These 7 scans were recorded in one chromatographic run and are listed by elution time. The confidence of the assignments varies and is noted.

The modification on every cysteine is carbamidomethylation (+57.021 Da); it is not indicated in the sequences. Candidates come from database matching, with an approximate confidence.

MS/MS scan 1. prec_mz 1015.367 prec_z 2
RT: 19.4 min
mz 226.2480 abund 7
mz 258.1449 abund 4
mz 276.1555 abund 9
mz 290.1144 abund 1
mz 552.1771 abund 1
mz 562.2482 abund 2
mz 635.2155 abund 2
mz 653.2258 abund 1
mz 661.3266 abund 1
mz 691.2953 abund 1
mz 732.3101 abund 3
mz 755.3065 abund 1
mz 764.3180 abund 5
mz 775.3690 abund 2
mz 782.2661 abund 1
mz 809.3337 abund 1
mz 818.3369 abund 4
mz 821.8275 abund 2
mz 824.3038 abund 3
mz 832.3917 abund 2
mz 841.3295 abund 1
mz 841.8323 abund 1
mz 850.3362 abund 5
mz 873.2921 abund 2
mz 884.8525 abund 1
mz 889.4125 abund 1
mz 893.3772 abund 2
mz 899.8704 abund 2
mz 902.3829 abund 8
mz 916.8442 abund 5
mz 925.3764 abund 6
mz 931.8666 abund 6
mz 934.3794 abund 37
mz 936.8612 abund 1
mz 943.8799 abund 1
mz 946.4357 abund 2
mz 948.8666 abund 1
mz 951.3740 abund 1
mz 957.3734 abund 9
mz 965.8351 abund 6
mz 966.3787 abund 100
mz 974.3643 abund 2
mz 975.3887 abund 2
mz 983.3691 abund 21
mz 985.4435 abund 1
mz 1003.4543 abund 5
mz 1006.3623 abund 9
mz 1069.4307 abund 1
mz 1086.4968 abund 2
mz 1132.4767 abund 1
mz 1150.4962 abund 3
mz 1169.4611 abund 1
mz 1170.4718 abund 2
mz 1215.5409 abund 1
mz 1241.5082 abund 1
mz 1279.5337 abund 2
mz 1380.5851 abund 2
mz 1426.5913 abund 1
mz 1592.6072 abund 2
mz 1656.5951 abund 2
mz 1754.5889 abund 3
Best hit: S[Phospho]YGDM[Oxidation]TEM[Oxidation]GGGGGGGGRDEK
Confidence in the match: 99%
Labelled peaks:
prec-H3PO4^2	966.38
prec-CH4SO^2	983.37
prec-H2O^2	1006.36
y2	276.16
y19^2	931.87
y12	1003.45
y18^2	850.34
y16^2	764.32
y2-H2O	258.14
y18-CH4SO^2	818.34
y13	1150.50
b18	1754.59
y16-CH4SO^2	732.31
b18-H3PO4	1656.60
y19-CH4SO^2	899.87
y13-CH4SO	1086.50
y14	1279.53
y11	946.44
y17^2	821.83
y15	1380.59
y8	775.37
y9	832.39
b5-H3PO4	552.18
y12-H2O	985.44
y14-CH4SO	1215.54
y10	889.41
y16-H2O^2	755.31
y18-H2O^2 iso1	841.83
y6	661.33
b3-H3PO4	290.11
b7-H3PO4	782.27
b6-H3PO4	653.23
y13-H2O	1132.48
y18-H2O^2	841.33

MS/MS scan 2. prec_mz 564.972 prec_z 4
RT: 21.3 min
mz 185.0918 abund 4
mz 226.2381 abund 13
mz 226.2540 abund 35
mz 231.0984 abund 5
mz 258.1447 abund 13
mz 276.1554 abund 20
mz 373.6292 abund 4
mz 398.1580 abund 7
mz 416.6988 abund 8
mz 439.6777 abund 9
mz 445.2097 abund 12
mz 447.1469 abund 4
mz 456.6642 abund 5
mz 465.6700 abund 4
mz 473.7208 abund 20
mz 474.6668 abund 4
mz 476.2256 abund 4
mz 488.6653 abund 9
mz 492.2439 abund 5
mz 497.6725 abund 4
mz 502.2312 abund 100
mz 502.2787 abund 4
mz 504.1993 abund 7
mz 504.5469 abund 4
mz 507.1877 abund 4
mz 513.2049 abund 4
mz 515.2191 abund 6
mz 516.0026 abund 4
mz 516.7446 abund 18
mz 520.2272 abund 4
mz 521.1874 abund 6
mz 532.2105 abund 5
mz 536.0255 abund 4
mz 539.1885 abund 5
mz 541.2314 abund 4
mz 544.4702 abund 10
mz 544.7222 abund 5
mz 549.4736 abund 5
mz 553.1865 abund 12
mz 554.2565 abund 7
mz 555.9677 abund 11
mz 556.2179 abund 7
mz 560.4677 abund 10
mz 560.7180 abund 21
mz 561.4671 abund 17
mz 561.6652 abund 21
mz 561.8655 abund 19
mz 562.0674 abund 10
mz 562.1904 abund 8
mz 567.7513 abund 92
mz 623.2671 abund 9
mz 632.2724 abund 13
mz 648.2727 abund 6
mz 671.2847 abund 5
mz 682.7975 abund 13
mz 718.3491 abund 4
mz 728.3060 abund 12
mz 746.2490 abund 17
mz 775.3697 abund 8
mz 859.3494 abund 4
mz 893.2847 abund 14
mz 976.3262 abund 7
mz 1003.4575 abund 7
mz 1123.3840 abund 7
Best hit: SRS[Phospho]YGDM[Oxidation]TEMGGGGGGGGRDEK
Confidence in the match: 65%
Alternatives: S[Phospho]RSYGDM[Oxidation]TEMGGGGGGGGRDEK (confidence 30%)
Labelled peaks for the first candidate:
y12^2	502.23
y13^2	567.75
prec-NH3^4	560.72
y11^2	473.72
y2	276.16
b6	746.25
b7	893.28
y2-H2O	258.14
y15^2	682.80
y14^2	632.27
b9-H2O^2	553.19
y10^2	445.21
prec-H2O^4	560.47
b8-H2O^2	488.67
y14-H2O^2	623.27
y8	775.37
y9^2	416.70
b9^2	562.19
b7-H3PO4^2	398.16
b9	1123.38
y12	1003.46
b8-H2O	976.33
b6-H3PO4	648.27
TE internal	231.10
b8^2	497.67
b9-H3PO4^2	513.20
y7	718.35
b4-H3PO4	476.23
b7^2	447.15
y16^3	504.55
b6^2	373.63

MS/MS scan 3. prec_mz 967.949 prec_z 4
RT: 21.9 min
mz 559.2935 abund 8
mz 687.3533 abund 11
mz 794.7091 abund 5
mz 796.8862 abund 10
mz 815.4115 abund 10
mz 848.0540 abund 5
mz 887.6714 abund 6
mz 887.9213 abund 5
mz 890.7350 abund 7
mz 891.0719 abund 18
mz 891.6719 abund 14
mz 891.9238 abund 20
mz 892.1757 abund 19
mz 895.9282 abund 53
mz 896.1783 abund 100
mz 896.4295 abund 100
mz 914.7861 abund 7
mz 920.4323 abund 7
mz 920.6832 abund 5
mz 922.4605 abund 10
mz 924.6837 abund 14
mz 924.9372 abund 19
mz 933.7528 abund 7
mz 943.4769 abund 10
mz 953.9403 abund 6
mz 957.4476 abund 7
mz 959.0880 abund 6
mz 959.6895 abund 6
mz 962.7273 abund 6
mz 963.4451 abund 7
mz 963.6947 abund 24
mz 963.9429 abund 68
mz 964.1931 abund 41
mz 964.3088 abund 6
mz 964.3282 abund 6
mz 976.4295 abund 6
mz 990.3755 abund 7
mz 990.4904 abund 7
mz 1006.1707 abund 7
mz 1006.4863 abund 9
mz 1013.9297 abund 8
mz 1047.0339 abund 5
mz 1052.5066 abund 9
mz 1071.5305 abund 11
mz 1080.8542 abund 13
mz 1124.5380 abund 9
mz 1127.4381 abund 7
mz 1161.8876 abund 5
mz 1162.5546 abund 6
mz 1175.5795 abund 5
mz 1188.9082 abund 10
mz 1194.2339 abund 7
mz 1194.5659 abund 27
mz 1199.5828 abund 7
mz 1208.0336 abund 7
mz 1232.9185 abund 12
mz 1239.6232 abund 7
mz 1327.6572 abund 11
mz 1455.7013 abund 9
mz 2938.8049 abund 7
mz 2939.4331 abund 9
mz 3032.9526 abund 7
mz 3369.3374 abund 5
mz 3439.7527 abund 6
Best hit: [Acetyl]-MDPNESHHHHQQQQLHHLHQQQQQQQQQQR
Confidence in the match: 99%
Labelled peaks:
y28^4 iso1	896.18
y28^4 iso2	896.43
prec-NH3^4 iso1	963.94
y28^4	895.93
prec-NH3^4 iso2	964.19
y28^3 iso1	1194.57
prec-NH3^4	963.69
y29^4 iso1	924.94
b21^3 iso1	891.07
y29^4	924.68
y25^3	1080.85
y5	687.35
y8	1071.53
y10	1327.66
y12^2	796.89
y7	943.48
y6	815.41
y11	1455.70
y4	559.29
b16^2	1013.93
y23^3	1006.17
y28^3	1194.23
y21^3	914.79
y15^2	990.49
b8	990.38
b9	1127.44
b21^3	890.74
y9	1199.58
prec-H2O^4	963.45
y16^2	1047.03
b20^3	848.05
y27^3	1161.89

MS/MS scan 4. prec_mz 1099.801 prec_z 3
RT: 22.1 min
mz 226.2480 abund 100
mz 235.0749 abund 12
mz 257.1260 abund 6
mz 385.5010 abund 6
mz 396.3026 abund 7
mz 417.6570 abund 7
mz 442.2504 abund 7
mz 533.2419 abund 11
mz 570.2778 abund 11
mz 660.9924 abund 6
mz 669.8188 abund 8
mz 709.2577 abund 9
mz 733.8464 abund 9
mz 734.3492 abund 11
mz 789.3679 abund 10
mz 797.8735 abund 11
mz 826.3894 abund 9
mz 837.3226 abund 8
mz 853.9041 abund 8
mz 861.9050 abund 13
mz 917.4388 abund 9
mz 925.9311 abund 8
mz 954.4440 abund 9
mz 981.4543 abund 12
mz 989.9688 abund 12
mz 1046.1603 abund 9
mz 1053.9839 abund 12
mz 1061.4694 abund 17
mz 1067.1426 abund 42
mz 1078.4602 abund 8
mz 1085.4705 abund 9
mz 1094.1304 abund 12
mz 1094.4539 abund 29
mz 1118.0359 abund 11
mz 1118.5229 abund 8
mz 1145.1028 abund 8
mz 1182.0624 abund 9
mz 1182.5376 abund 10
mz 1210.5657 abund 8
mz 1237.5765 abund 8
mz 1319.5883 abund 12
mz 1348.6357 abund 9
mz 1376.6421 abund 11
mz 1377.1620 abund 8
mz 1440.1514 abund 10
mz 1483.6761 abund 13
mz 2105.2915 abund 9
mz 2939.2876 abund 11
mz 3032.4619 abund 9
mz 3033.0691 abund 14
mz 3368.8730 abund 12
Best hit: SM[Oxidation]S[Phospho]GSGGFQQQQQQQQQQQQQQQHGNSR
Confidence in the match: 55%
Alternatives: SM[Oxidation]SGS[Phospho]GGFQQQQQQQQQQQQQQQHGNSR (confidence 40%)
Labelled peaks for the first candidate:
prec-H3PO4^3	1067.14
y14^2	861.91
y16-NH3^2	981.45
prec-NH3^3	1094.13
b2	235.07
y17^2	1053.98
y21^2	1319.59
y16^2	989.97
y12^2 iso1	734.35
y18^2	1118.04
y9-NH3^2	533.24
y5	570.28
y23^2	1376.64
y13^2	797.87
y25-NH3^2	1440.15
y13-NH3^2	789.37
y12^2	733.85
y7	826.39
y8	954.44
b8-H3PO4	709.26
y19^2	1182.06
y11^2	669.82
y15^2	925.93
prec-CH4SO^3	1078.46
b9-H3PO4	837.32
y20-NH3^2	1237.58
y10	1210.57
QQ internal	257.13

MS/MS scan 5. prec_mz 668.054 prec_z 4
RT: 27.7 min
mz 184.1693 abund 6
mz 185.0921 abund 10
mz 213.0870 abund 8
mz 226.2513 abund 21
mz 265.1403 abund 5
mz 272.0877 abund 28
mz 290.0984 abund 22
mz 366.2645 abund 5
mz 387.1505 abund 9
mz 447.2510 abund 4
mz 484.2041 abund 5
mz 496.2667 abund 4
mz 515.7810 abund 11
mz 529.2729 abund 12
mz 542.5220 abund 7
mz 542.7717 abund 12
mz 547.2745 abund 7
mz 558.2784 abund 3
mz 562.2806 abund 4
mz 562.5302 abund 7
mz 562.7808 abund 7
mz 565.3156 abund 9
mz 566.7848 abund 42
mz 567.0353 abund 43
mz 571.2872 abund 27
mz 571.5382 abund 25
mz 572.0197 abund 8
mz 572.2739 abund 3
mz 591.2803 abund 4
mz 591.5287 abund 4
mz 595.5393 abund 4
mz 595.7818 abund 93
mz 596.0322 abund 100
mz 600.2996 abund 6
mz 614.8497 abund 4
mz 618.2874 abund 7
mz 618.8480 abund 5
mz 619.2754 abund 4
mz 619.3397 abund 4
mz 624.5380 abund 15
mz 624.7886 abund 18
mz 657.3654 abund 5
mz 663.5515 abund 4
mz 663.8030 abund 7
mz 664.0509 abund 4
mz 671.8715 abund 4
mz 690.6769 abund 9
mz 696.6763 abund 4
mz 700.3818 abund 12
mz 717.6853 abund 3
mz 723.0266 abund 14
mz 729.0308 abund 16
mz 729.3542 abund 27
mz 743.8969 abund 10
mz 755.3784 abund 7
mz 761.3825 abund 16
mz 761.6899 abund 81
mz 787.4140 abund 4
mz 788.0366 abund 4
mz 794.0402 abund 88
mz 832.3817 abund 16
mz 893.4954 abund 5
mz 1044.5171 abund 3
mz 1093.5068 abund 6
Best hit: SSDPPPSSS[Phospho]SSSSGNVVHHVKPAGER
Confidence in the match: 25%
Alternatives: SSDPPPS[Phospho]SSSSSSGNVVHHVKPAGER (confidence 20%); SSDPPPSS[Phospho]SSSSSGNVVHHVKPAGER (confidence 20%); SSDPPPSSSS[Phospho]SSSGNVVHHVKPAGER (confidence 15%); anything else (confidence 20%)
Labelled peaks for the first candidate:
y23^4 iso1	596.03
y23^4	595.78
y23^3	794.04
y22^3	761.69
b3-H2O	272.09
b3	290.10
y24^4 iso1	624.79
y24^4	624.54
y5	529.27
y13^2	700.38
y9^2	515.78
y14^2	743.90
b4	387.15
y10^2	565.32
prec-NH3^4	663.80
y21^2	1093.51
y5^2	265.14
y8	893.50
b5	484.20
y6	657.37
y11^2	614.85
y15^2	787.41
y12^2	671.87
prec-NH3^4 iso1	664.05
y14^3	496.27
y8^2	447.25
prec-H2O^4	663.55
y21-H3PO4^2	1044.52

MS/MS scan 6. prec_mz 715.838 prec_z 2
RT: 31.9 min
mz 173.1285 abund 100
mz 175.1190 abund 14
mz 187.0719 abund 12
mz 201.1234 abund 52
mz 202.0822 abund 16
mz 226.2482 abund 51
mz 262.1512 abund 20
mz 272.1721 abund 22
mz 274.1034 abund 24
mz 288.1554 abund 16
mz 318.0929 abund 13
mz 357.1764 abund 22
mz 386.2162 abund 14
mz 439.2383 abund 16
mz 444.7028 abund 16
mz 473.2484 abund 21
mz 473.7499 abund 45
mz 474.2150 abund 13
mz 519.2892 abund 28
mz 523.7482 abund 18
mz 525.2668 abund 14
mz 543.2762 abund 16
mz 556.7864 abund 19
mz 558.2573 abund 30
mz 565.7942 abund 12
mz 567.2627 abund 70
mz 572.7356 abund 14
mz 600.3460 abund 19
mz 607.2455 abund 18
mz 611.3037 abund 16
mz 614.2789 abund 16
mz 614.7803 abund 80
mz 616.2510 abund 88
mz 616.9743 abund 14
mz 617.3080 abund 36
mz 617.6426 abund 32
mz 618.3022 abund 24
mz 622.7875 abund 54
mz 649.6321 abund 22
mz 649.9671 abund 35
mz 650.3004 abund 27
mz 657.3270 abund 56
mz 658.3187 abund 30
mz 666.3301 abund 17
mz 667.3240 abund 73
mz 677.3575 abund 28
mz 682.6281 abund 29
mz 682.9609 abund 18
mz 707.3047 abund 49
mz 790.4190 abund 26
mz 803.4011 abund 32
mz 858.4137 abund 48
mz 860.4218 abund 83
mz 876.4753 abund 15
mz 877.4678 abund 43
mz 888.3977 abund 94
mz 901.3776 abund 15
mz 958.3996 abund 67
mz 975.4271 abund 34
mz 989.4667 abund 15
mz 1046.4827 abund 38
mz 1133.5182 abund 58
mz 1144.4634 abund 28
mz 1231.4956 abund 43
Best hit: VSPTASPPPASS[Phospho]PR
Confidence in the match: 80%
Alternatives: VSPTASPPPAS[Phospho]SPR (confidence 20%)
Labelled peaks for the first candidate:
y8	888.40
y9-NH3	958.40
y12^2	622.79
y9	975.43
y8-H3PO4	790.42
y2	272.17
SPTA internal	357.18
y12-NH3^2	614.28
y8^2	444.70
b6	543.28
b6-H2O	525.27
y1	175.12

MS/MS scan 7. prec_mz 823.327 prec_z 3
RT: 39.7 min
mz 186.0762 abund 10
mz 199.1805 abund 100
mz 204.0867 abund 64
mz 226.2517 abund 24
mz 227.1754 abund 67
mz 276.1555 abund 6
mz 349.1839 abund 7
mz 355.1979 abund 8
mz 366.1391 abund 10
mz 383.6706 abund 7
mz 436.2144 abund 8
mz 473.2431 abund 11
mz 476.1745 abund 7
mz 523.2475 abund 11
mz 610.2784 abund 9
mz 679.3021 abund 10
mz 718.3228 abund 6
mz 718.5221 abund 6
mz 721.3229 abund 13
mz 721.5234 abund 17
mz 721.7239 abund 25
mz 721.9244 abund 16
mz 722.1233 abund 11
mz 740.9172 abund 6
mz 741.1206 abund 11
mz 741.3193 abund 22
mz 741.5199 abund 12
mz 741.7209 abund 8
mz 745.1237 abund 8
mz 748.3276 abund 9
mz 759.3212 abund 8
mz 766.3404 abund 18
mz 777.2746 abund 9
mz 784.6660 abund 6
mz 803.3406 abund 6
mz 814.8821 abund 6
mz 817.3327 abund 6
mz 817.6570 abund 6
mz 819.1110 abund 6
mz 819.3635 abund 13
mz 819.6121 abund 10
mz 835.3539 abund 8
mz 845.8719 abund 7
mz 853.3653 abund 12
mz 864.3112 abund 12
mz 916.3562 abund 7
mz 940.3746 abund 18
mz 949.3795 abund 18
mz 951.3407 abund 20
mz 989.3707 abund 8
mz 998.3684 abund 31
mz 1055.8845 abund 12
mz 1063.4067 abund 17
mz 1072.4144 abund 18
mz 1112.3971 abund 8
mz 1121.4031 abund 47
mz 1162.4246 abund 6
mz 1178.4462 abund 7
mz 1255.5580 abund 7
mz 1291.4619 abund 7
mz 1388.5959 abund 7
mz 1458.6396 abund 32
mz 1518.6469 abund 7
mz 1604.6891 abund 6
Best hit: IIMDPEKSEDDDESSS[Phospho]SSSSSR
Confidence in the match: 95%
Labelled peaks:
a2	199.18
b2	227.18
y20^2	1121.40
y18^2	998.37
y9	951.34
y20-H3PO4^2	1072.41
y18-H3PO4^2	949.38
y8-H3PO4	766.34
y9-H3PO4	853.37
y8	864.31
y19^2	1055.88
y5	523.25
b4	473.24
y7-H3PO4	679.30
y6	610.28
y7	777.27
y4	436.21
y18-H2O^2	989.37
b13^2	759.32
PEK internal	355.20
y20-H2O^2	1112.40
y9^2	476.17
y8-H3PO4^2	383.67
b11-H2O	1255.56
y3	349.18
b12	1388.60
prec-H2O^3	817.33
prec-NH3^3	817.66

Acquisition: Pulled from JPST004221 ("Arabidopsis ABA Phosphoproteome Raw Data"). Sample from Arabidopsis thaliana. Sample conditions: strain: Col-0; genotype: wild type; material: shoot; treatment: abscisic acid (ABA); dose: 50 µM; time: 90 min; extract: phosphopeptide enrichment (HAMMOC). Digested with trypsin. Peptides were fragmented with HCD and the spectra were recorded on Q Exactive.